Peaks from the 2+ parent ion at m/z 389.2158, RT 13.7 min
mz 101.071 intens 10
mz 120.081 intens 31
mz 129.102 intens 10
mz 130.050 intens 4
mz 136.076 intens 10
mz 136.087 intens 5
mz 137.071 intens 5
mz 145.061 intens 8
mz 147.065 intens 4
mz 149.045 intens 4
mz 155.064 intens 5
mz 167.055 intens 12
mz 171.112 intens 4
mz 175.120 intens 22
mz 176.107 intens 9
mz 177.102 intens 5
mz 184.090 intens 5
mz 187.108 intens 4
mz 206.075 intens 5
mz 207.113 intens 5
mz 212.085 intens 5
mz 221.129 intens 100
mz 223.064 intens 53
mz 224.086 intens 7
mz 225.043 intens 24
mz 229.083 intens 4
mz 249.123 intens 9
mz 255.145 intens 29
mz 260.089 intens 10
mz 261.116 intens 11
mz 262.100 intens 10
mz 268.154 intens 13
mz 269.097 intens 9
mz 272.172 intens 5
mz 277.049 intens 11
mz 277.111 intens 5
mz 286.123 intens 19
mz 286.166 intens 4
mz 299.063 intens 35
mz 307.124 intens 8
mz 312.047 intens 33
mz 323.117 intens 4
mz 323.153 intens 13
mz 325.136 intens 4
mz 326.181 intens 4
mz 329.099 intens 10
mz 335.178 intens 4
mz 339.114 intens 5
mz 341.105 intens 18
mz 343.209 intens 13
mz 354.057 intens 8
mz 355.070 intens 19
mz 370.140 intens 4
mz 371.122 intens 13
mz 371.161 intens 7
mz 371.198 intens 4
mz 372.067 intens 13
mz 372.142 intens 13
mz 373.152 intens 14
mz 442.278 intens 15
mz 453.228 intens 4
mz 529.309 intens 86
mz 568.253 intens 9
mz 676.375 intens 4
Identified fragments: 175.120 = y1, 272.172 = y2, 343.209 = y3, 442.278 = y4, 529.309 = y5, 676.375 = y6, 249.123 = b2, 255.145 = y2-NH3, 326.181 = y3-NH3, 221.129 = a2, 120.081 = immonium F
Sequences that fit:
- TFSVAPR (99%)
Mods: none
Calculated monoisotopic mass: 776.4181 Da
Backbone bonds with an ion: 6 of 6
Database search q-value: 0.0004
Protein: Glycosyl hydrolase, putative (AFUA_2G00680, Q4WIT8)
Residues: 77-83
Specificity: one end was not made by the enzyme

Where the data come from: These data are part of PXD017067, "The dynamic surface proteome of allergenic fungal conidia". The peptides come from proteins digested with trypsin. Source instrument: Q Exactive.